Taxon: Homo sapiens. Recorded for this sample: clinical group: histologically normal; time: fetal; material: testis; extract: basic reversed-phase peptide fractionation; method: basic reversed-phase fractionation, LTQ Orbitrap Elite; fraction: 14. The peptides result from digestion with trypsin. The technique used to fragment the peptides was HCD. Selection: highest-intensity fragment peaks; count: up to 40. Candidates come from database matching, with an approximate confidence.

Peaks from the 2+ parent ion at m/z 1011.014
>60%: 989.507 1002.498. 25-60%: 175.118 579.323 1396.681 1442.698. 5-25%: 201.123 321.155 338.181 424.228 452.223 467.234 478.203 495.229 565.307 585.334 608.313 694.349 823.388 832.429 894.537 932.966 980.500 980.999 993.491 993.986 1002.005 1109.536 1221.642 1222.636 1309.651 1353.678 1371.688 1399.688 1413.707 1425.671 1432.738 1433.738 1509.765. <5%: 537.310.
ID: [Carbamyl]-LSNHISSLFREDQIYR (prob. 0.99)
Modified residues: carbamylation on the N-terminus; Calculated monoisotopic mass: 2020.0126 Da; Matched intensity: 64%; Order not fixed by the main ion series: S2-N3, S6-R10, Q13-I14
Annotation: 175.118 is y1, 338.181 is y2, 579.323 is y4, 694.349 is y5, 823.388 is y6, 1413.707 is y11, 832.429 is y13^2, 932.966 is y15^2, 495.229 is b4, 608.313 is b5, 1442.698 is b12, 321.155 is y2-17, 1109.536 is y8-17, 1221.642 is y9-18, 1396.681 is y11-17, 1509.765 is y12-17, 478.203 is b4-17, 1309.651 is b11-18, 1425.671 is b12-17, 467.234 is a4, 1002.005 is precursor-18^2, 1002.498 is precursor-17^2, 201.123 is int IS, 452.223 is int SNHI, 1222.636 is y9-18+i